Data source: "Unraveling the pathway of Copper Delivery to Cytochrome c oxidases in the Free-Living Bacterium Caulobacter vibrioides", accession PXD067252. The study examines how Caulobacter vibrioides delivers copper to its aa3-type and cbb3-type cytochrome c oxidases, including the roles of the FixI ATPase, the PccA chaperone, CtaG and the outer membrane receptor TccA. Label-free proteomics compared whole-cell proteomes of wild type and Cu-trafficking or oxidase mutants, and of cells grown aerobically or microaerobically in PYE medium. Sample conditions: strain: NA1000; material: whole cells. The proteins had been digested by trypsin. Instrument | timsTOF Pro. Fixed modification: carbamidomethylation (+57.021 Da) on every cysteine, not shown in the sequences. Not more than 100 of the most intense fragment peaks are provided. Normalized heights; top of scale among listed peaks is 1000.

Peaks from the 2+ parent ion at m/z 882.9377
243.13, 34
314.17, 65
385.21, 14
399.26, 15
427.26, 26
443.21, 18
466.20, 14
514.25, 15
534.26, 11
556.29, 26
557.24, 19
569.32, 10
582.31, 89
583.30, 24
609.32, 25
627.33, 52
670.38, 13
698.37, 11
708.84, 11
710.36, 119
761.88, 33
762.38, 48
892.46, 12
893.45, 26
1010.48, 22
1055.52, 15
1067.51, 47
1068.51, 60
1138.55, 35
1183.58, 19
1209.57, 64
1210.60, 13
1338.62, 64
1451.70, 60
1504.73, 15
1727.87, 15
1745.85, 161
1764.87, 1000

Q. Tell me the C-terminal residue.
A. Residue: arginine (R).

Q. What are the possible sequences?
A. ELALEAAGHYGAPYFR - 99%

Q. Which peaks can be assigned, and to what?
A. y4 = 582.31, y6 = 710.36, y8 = 1010.48, y9 = 1067.51, y9(2+) = 534.26, y10 = 1138.55, y11 = 1209.57, y12 = 1338.62, y13 = 1451.70, y14(2+) = 761.88, b2 = 243.13, b3 = 314.17, b4 = 427.26, b5 = 556.29, b6 = 627.33, b7 = 698.37, b9 = 892.46, b10 = 1055.52, b12 = 1183.58, y14-H2O = 1504.73, b6-H2O = 609.32, a7 = 670.38, precursor = 1764.87, ALEA internal = 385.21, y14(2+)+i = 762.38, y9+i = 1068.51

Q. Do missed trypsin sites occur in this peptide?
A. None.